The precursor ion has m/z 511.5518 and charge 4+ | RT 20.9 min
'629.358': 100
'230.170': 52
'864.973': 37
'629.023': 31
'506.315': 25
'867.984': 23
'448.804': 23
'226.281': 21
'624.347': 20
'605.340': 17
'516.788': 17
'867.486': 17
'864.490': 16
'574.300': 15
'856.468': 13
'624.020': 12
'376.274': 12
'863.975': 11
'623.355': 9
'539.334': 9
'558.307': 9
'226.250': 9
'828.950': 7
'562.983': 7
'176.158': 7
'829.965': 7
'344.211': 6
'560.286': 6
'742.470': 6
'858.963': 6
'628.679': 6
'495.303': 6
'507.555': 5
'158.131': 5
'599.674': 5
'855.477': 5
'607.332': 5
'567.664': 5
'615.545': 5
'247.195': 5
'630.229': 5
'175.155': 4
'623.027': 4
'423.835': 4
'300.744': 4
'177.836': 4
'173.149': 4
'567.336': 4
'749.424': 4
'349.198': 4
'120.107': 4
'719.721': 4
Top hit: (tmt)-NSEK(tmt)DDK(tmt)YK(tmt) - near certain
Theoretical neutral mass: 2042.1819 Da | Precursor error: -1.9 ppm | Intensity explained: 28% | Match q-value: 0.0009
Assigned peaks: cleaved tag (230.170) | b1 (344.211) | y1 (376.274) | y3++ (448.804) | y6+++ (495.303) | y4++ (506.315) | b5++ (516.788) | y2 (539.334) | b3 (560.286) | y8+++ (567.336) | b6++ (574.300) | y6++ (742.470)

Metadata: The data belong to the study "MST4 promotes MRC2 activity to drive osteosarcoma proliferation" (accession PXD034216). Taxon: Homo sapiens. Sample conditions: strain: SaOS-2; material: osteosarcoma cells; tmt mix: MST4 overexpression and empty vector control, three replicates each. Protease: trypsin. Mass spectrometer: Orbitrap Fusion. Fragmentation method: HCD.